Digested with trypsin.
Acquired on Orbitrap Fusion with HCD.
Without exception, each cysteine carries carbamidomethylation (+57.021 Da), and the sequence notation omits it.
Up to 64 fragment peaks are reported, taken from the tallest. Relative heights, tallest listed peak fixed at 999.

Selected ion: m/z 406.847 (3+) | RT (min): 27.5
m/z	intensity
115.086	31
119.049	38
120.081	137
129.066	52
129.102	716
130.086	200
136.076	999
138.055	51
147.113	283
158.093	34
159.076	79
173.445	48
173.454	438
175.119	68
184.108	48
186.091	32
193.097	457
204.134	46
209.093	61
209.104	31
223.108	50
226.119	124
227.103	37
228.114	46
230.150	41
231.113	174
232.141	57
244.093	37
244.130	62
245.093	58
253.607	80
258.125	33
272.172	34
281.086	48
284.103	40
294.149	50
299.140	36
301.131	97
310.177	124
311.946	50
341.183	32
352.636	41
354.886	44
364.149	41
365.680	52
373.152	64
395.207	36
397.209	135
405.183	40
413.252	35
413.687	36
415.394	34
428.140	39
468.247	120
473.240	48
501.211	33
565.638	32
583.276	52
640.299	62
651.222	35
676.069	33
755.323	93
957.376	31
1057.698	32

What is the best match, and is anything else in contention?
#1 GYDKDGN[+0.9840]ASYK | 0.99

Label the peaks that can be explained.
y1-H2O 129.102; y1-NH3 130.086; immonium Y 136.076; y1 147.113; a2 193.097; int(GN[+0.9840]A) 244.093; y2 310.177; y3 397.209; y4 468.247; y5 583.276; y6 640.299; y7 755.323

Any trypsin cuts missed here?
The enzyme failed to cut after K4, giving a count of 1.